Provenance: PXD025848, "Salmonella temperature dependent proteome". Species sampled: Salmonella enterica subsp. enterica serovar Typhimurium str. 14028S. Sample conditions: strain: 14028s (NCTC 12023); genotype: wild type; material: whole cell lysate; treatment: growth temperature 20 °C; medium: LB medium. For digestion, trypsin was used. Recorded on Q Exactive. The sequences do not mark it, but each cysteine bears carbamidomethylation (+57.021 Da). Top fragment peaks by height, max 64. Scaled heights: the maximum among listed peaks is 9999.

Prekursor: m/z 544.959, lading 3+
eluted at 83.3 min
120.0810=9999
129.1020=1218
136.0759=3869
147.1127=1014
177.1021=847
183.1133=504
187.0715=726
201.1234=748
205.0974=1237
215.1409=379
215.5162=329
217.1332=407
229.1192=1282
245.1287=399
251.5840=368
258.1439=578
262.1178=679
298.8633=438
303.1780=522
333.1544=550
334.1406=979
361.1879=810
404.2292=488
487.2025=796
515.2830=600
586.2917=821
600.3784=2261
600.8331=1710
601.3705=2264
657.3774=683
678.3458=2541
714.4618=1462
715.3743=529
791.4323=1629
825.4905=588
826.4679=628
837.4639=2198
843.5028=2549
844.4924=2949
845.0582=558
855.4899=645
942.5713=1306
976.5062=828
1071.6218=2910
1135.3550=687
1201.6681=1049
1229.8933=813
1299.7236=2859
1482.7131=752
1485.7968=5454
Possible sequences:
  FGEVEEVELGRIQK | 99%
Modifications: none
Formula: C72H117N19O24
Calculated mass: 1631.8519 Da
Cleavages seen: 10 of 13
Fragment matches:
Imm-F: 120.08
y1-H2O: 129.10
y1: 147.11
a2: 177.10
int GE: 187.07
int EV-CO: 201.12
b2: 205.10
int EV: 229.12
y2-NH3: 258.14
b3: 334.14
int EVEE: 487.20
y10^2+: 600.83
y5: 601.37
y6: 714.46
y7-H2O: 825.49
y7-NH3: 826.47
y7: 843.50
y8: 942.57
y9: 1071.62
y11: 1299.72
y13: 1485.80
Likely co-fragmented peptide: KGSIEYIPFPDKLK (3+), giving b5 515.28, b6 678.35, b7 791.43, y7 844.49